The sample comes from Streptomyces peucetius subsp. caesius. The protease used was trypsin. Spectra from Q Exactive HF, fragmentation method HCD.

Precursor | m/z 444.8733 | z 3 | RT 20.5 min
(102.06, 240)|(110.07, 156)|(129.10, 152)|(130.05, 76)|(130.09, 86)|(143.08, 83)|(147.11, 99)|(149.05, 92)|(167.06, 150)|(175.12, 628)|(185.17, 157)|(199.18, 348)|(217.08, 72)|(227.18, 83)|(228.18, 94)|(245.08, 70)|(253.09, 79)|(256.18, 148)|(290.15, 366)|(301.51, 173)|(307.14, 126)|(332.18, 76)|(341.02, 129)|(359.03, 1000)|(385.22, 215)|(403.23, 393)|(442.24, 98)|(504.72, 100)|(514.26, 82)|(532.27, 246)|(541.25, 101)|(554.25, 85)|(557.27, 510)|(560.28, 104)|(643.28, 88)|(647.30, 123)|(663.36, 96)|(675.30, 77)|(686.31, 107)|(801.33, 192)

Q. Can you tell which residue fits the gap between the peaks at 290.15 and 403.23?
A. Observed 113.08, residue mass 113.08, matched to leucine or isoleucine (L/I).

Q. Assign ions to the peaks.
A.
m/z 175.12: y1 +R
m/z 290.15: y2 +D
m/z 403.23: y3 +L
m/z 532.27: y4 +E
m/z 647.30: y5 +D
m/z 256.18: b2 +RV
m/z 385.22: b3 +E
m/z 442.24: b4 +G
m/z 557.27: b5 +D
m/z 686.31: b6 +E
m/z 801.33: b7 +D
m/z 514.26: y4-H2O
m/z 228.18: a2
m/z 217.08: int DE-CO
m/z 245.08: int DE
m/z 102.06: imm E

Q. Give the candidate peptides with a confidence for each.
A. RVEGDEDELDR - 99%

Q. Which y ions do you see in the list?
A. y1, y2, y3, y4 and y5.

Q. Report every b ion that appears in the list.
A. b2, b3, b4, b5, b6 and b7.